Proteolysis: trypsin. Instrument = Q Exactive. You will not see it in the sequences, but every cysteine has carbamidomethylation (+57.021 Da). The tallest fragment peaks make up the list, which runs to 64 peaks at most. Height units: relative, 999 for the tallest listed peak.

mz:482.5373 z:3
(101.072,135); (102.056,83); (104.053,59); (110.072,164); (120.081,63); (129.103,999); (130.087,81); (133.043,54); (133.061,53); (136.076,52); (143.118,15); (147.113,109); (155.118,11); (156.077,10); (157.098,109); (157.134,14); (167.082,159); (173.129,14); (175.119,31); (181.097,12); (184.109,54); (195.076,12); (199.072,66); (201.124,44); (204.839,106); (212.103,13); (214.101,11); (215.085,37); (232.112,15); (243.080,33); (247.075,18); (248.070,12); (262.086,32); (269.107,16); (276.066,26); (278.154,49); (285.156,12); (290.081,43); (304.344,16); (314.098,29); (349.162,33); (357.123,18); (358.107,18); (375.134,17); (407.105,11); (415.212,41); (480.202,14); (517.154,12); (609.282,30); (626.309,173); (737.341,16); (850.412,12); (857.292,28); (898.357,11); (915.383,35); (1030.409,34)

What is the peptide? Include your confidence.
GVQMDCEPNHMK, firm, 99%

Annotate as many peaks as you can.
mz,ion
101.072,immonium Q
102.056,immonium E
104.053,immonium M
110.072,immonium H
129.103,a2
130.087,y1-NH3
133.043,immonium C(cam)
147.113,y1
157.098,b2
184.109,int(PN-CO)
212.103,int(PN)
247.075,int(MD)
248.070,int(DC-CO)
262.086,int(CE-CO)
269.107,int(HM)
276.066,int(DC)
278.154,y2
285.156,b3
290.081,int(CE)
349.162,int(PNH)
375.134,int(QMD)
407.105,int(MDC)
415.212,y3
480.202,int(PNHM)
609.282,y5-NH3
626.309,y5
737.341,y6-H2O
898.357,y7-NH3
915.383,y7
1030.409,y8

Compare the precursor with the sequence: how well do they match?
Calculated m/z: 482.5372; error: +0.2 ppm.